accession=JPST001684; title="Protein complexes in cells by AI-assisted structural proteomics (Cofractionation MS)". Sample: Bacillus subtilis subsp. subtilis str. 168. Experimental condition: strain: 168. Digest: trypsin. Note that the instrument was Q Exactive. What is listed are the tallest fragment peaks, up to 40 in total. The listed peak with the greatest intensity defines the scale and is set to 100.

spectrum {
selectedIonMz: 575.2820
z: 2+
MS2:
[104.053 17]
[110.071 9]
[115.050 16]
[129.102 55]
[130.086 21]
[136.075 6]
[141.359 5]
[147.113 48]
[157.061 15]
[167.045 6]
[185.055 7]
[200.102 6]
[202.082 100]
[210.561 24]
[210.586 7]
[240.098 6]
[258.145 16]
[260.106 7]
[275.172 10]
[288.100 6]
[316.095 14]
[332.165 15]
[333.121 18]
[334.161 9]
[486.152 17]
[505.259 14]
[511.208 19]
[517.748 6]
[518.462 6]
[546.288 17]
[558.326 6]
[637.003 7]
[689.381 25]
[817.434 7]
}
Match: SNMQALTEQK
Confidence in the match: 0.99
Could also be: none
Modified residues: none | Elemental formula: C46H80N14O18S | Calculated monoisotopic mass: 1148.5496 Da | Share of listed intensity explained: 64% | Bond coverage: 6 of 9 | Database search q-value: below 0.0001 | Order not shown by the fragments: S1-N2, A5-L6, T7-E8
Peak identities: 104.053 is immonium M | 129.102 is y1-H2O | 130.086 is y1-NH3 | 147.113 is y1 | 185.055 is b2-NH3 | 200.102 is int(QA) | 202.082 is b2 | 258.145 is y2-NH3 | 260.106 is int(MQ) | 275.172 is y2 | 316.095 is b3-NH3 | 333.121 is b3 | 505.259 is y4 | 689.381 is y6 | 817.434 is y7